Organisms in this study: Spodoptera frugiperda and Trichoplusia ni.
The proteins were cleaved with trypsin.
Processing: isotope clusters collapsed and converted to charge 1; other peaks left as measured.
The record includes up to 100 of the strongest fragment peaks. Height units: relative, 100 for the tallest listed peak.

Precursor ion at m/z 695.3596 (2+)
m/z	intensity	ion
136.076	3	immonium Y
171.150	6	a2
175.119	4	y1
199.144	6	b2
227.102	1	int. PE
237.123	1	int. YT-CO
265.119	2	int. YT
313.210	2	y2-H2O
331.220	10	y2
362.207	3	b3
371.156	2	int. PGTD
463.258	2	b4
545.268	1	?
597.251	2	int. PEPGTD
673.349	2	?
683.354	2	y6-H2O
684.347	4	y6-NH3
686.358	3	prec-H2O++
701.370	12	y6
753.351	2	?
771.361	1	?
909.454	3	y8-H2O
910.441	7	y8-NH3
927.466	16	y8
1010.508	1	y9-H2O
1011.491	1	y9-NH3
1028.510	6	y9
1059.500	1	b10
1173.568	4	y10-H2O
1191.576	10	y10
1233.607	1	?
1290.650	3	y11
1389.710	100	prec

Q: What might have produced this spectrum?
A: VVYTPEPGTDRR [almost certain]

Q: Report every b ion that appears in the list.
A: b2, b3, b4 and b10.